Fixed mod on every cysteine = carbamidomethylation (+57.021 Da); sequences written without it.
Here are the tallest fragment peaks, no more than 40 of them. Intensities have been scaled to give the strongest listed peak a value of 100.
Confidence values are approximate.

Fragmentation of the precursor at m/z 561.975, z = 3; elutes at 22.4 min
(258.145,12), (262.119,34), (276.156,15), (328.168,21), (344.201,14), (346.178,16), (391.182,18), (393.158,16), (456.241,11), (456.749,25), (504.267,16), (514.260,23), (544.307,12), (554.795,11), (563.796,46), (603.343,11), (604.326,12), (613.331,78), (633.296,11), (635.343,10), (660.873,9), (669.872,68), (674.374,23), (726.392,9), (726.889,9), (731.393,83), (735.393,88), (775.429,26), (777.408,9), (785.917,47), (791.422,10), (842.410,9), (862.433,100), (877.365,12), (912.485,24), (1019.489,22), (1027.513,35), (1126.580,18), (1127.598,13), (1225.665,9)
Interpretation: LTMLVVDHTEEKLR (firm)
Calculated mass: 1682.9025 Da
Explained intensity: 61%
Backbone bonds with an ion: 9 of 13
Neutral mass: 1682.903 Da
Residues the ladder does not order: E10-R14
Assigned peaks: 258.145 -> int. EK, 328.168 -> b3-18, 344.201 -> int. MLV, 346.178 -> b3, 456.749 -> y7^2, 514.260 -> y8^2, 554.795 -> y9-18^2, 563.796 -> y9^2, 604.326 -> y10-18^2, 613.331 -> y10^2, 660.873 -> y11-18^2, 669.872 -> y11^2, 674.374 -> y5, 726.392 -> y12-18^2, 726.889 -> y12-17^2, 735.393 -> y12^2, 775.429 -> y6, 777.408 -> y13-17^2, 785.917 -> y13^2, 912.485 -> y7, 1027.513 -> y8, 1126.580 -> y9, 1225.665 -> y10
Looks chimeric with: NFMGAVIDEK (2+, m/z 562.28): 262.119 -> b2, 276.156 -> y2, 391.182 -> y3, 393.158 -> b3, 504.267 -> y4, 731.393 -> y7, 862.433 -> y8

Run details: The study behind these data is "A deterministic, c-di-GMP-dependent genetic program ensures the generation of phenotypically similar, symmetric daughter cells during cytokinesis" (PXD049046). Source organism: Myxococcus xanthus. Sample details: material: cells; treatment: biotin 100 µM and cephalexin 35 µg/ml; time: 4 h; medium: 1% CTT liquid medium; extract: streptavidin enrichment of biotinylated proteins, on-bead tryptic digest. Protein digestion was performed with trypsin. The spectra come from Orbitrap Exploris 480, and fragmentation was by HCD.